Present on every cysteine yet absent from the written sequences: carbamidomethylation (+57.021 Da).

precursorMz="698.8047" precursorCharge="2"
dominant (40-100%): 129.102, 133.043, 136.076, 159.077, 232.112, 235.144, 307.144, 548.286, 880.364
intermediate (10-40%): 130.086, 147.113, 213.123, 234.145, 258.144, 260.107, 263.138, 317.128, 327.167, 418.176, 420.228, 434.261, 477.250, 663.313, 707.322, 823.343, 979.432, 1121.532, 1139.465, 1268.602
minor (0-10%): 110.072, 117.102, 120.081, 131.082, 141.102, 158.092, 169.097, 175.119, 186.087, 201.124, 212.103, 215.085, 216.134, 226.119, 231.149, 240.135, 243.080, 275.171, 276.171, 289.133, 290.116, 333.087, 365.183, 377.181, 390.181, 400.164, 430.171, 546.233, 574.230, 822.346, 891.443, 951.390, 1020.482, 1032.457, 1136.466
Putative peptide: TGVCVGCDAGLCK
Confidence: secure
Modifications: only the fixed ones; Monoisotopic mass: 1395.5945 Da; Cleavages seen: 11 of 12; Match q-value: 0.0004; Precursor neutral mass: 1395.595 Da
Fragment annotation:
* 129.102 = y1-H2O
* 130.086 = y1-NH3
* 131.082 = a2
* 133.043 = imm C(cam)
* 147.113 = y1
* 159.077 = b2
* 232.112 = internal VC-CO
* 240.135 = b3-H2O
* 258.144 = b3
* 260.107 = internal VC
* 289.133 = y2-H2O
* 290.116 = y2-NH3
* 307.144 = y2
* 317.128 = internal GVC
* 333.087 = internal GCD
* 390.181 = a4
* 400.164 = b4-H2O
* 418.176 = b4
* 420.228 = y3
* 477.250 = y4
* 548.286 = y5
* 663.313 = y6
* 823.343 = y7
* 880.364 = y8
* 979.432 = y9
* 1139.465 = y10

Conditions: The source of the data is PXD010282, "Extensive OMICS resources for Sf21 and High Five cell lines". Species listed for the study: Spodoptera frugiperda and Trichoplusia ni. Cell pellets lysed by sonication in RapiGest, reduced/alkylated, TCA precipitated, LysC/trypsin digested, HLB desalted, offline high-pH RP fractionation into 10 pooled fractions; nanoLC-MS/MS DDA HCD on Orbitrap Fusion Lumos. Recorded for this sample: strain: Sf21; material: cells; extract: tryptic peptides, high pH reversed-phase prefractionated; method: MaxQuant Andromeda peak list, HCD FTMS. Digested with trypsin. The software merged each recognised isotope cluster into one peak at charge 1.